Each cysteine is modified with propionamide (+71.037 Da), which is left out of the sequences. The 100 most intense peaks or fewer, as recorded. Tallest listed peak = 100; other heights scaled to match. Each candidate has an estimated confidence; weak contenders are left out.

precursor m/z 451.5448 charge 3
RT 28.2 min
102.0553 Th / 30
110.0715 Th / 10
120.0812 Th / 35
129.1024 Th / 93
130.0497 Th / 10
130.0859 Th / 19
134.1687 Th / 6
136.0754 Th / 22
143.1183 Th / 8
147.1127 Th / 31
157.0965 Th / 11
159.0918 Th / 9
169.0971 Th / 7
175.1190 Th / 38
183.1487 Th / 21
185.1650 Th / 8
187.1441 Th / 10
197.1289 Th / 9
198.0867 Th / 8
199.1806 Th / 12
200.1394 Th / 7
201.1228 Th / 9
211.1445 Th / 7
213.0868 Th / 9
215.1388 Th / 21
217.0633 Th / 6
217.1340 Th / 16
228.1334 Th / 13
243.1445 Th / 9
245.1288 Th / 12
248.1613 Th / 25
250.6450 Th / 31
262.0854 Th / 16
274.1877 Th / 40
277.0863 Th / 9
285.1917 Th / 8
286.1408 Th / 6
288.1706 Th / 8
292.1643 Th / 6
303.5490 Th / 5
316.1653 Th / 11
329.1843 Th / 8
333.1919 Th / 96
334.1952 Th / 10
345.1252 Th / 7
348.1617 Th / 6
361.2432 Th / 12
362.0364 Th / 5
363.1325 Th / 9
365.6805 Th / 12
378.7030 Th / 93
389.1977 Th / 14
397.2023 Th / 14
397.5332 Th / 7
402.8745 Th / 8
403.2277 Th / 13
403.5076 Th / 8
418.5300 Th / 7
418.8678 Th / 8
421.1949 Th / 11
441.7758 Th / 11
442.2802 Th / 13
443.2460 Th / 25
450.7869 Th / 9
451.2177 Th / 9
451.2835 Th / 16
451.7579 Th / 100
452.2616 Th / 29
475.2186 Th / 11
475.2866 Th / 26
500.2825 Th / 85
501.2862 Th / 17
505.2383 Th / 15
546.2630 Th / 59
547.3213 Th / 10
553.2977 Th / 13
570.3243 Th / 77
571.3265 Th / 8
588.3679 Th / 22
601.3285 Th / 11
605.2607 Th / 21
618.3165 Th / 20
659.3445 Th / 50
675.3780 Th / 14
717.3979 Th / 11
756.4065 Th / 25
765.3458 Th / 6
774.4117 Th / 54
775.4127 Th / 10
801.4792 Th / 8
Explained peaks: 175.12 = y1+, 274.19 = y2+, 403.23 = y3+, 500.28 = y4+, 250.65 = y4++, 601.33 = y5+, 262.09 = b2+, 363.13 = b3+, 605.26 = b5+, 292.16 = y5-H2O++, 365.68 = y6-H2O++, 198.09 = b2-CH4SO+, 345.13 = b3-H2O+, 329.18 = int(NTL), 102.06 = imm. E, 501.29 = y4+ iso1
Best candidate: M[Oxidation]NTLEM[Oxidation]TPEVR - confident, 99%
Chemical formula: C54H93N15O21S2; Theoretical neutral mass: 1351.6112 Da; Error: +1.0 ppm; Share of listed intensity explained: 19%; Neutral mass: 1351.613 Da; Residues the ladder does not order: M1-N2, L4-E5
Likely co-fragmented peptide: KGVIGDWK (2+), giving 147.11 = y1+, 285.19 = b3+, 333.19 = y2+, 505.24 = y4+, 570.32 = b6+, 717.40 = y6+, 756.41 = b7+, 774.41 = y7+

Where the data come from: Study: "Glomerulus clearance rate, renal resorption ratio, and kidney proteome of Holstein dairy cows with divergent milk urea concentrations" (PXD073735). Species of origin: Bos taurus. Sample details: strain: German Holstein; material: kidney cortex and medulla; medium: total mixed ration, 15% crude protein. Proteins were cut into peptides with trypsin. Acquisition instrument: Q Exactive HF.